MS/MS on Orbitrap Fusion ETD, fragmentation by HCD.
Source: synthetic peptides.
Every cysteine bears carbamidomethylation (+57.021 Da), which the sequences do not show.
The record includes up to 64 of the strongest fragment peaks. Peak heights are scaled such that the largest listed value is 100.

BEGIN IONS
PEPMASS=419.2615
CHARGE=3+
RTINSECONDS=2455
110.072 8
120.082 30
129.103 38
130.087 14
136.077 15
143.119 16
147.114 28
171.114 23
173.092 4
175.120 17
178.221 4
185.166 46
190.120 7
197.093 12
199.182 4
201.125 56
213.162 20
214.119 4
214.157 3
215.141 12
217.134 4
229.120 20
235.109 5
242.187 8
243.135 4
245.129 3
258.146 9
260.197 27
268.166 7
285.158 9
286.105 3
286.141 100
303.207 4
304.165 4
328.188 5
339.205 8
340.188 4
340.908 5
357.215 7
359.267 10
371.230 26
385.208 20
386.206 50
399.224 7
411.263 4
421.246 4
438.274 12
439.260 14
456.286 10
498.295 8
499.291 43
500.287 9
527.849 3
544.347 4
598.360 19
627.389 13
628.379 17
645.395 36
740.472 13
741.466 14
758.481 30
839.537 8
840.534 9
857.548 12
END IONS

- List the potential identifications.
  KEVVATLLPSAK
Certainty: almost certain

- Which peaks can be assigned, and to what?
  201.13 [y2-NH3] | 129.10 [y1-H2O] | 147.11 [y1] | 371.23 [b7(2+)] | 385.21 [y4-NH3] | 628.38 [b6] | 439.26 [b4-NH3] | 741.47 [b7] | 130.09 [y1-NH3] | 438.27 [b4-H2O] | 456.29 [b4] | 258.15 [b2] | 498.30 [y5-NH3] | 339.21 [b3-H2O] | 399.22 [int EVVA] | 357.22 [b3] | 328.19 [int EVV] | 340.19 [b3-NH3] | 411.26 [int LLPS]

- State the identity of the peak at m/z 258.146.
  m/z 258.146 corresponds to b2, i.e. the first 2 residues (KE), charge 1+.

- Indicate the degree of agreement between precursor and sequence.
  Since the calculated m/z is 419.2589, the error works out to +6.3 ppm.

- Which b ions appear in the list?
  b2, b3, b4, b6 and b7.